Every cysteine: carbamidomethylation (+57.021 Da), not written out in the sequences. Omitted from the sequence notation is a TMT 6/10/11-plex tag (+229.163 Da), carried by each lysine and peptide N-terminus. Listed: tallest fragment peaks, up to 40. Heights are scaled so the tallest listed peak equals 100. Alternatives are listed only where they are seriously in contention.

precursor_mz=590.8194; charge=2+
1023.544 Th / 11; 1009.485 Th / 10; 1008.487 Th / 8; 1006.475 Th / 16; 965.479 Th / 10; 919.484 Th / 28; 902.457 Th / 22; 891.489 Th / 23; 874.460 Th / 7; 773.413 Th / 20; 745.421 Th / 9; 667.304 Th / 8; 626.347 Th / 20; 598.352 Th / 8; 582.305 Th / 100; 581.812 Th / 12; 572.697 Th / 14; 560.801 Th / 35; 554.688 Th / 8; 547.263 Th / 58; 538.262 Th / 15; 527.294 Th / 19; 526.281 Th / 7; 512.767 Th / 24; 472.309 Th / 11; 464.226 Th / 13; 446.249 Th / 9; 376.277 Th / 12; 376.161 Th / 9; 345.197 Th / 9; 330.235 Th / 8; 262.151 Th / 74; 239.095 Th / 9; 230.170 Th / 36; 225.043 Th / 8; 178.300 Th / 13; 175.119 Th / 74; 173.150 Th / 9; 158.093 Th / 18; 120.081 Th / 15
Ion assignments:
175.119: y1 +R
262.151: y2 +S
538.262: y4 +FE
667.304: y5 +E
919.484: b5
158.093: y1-NH3
626.347: b3-NH3
773.413: b4-NH3
902.457: b5-NH3
330.235: a1
891.489: a5
581.812: precursor-H2O++
582.305: precursor-NH3++
120.081: immonium F
230.170: tag ion
Top hit: QREFESR (prob. 0.95)
PTMs: only the fixed ones
Molecular formula: C47[13C]4H82N15[15N]O16
Precursor mass error: +3.7 ppm
Explained intensity: 58%
Bonds covered: 4 of 6
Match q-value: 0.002
From protein: Prelamin-A/C (Lmna, P48678)
Protein positions: 234-240
Species: Mus musculus

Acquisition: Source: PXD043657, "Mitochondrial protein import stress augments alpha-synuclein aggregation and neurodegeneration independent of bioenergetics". Origin (species): Mus musculus. Mouse model of Parkinson disease expressing A53T alpha-synuclein was compared with the same model carrying a mild mitochondrial protein import clogger (Ant1 mutant). Detergent-insoluble fractions of spinal cord were analysed by TMT proteomics to find co-aggregating mitochondrial proteins. Proteolysis was carried out with trypsin. The data come from Orbitrap Fusion Lumos.